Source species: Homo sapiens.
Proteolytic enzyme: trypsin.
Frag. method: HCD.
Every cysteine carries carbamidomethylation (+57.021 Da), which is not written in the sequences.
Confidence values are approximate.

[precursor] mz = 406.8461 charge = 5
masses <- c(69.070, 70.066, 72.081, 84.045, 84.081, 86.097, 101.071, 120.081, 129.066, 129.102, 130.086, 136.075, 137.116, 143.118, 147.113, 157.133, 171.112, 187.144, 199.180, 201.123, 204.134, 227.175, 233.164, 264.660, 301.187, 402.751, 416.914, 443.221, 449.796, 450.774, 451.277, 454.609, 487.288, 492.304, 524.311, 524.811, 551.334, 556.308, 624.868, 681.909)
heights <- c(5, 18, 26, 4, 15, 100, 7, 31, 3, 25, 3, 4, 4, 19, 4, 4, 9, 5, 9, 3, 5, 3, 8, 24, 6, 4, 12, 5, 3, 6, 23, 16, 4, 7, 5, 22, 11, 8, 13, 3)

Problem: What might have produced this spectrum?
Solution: GAKEGIILFKEKAKEALGK
Confidence in the match: confident, 99%
Other possibilities: none found

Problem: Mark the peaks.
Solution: imm L/I = 86.10; b3-H2O(2+) = 120.08; y1-H2O = 129.10; internal GI-CO = 143.12; y12(3+) = 454.61; imm K-NH3 = 84.08; y11(2+) = 624.87; y11(3+) = 416.91; y10(2+) = 551.33; internal GI = 171.11; internal II-CO = 199.18; b6 = 556.31; a2 = 101.07; y13(3+) = 492.30; y2 = 204.13; b5 = 443.22; y1 = 147.11; imm E-H2O = 84.05; y9(2+) = 487.29; internal II = 227.18; b2 = 129.07; y1-NH3 = 130.09

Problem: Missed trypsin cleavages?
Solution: The count is 4, after K3, K10, K12 and K14.

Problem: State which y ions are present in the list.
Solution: y1, y2, y9, y10, y11, y12 and y13.

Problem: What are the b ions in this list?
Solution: b2, b5 and b6.

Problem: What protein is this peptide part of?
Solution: Lupus La protein (SSB, P05455), residues 267 to 285.